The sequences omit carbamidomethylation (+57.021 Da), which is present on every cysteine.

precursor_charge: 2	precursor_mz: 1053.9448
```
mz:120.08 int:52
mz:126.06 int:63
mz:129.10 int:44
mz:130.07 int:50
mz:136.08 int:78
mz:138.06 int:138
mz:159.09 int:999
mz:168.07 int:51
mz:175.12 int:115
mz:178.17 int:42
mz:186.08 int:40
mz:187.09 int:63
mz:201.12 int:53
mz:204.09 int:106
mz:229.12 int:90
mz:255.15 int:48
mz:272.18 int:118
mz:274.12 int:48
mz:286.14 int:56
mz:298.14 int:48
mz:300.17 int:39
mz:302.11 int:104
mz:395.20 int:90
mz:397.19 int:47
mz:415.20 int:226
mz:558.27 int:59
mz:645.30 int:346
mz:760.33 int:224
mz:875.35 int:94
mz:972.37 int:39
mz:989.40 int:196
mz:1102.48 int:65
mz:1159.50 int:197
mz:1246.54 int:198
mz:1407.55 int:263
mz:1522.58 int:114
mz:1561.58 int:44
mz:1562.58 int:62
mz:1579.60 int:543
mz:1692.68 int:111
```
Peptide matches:
#1 LDWLGN(deam)CSGLN(deam)DDSYGYR - moderate
#2 LDWLGN(deam)CSGLNDDSYGYR selected as M+1 - very low
Either deamidation, or the instrument picked a heavier isotope.
From protein: Sodium/potassium-transporting ATPase subunit beta-1 (Atp1b1, P14094)
Position in protein: 153-170
Annotation, assuming the first:
159.09	W immonium
1579.60	y14
645.30	y5
1407.55	y12
415.20	b3
760.33	y6
272.18	int(WL-CO)
175.12	y1
1522.58	y13
1692.68	y15
302.11	int(DW)
875.35	y7
229.12	b2
395.20	y3
136.08	Y immonium
1562.58	y14-NH3
558.27	y4
286.14	int(LGN(deam))
201.12	a2
274.12	int(DW-CO)
397.19	b3-H2O
1561.58	y14-H2O
300.17	int(WL)
972.37	y8-H2O

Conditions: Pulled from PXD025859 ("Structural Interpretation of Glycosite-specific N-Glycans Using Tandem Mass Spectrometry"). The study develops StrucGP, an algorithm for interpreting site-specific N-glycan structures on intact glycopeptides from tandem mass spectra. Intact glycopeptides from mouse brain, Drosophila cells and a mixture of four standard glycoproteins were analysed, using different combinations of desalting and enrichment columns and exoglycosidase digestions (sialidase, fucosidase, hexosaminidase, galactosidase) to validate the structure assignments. The sample: organism: Mus musculus; material: brain; treatment: sialidase. The protease here was trypsin. MS/MS on Orbitrap Fusion Lumos, fragmentation by HCD.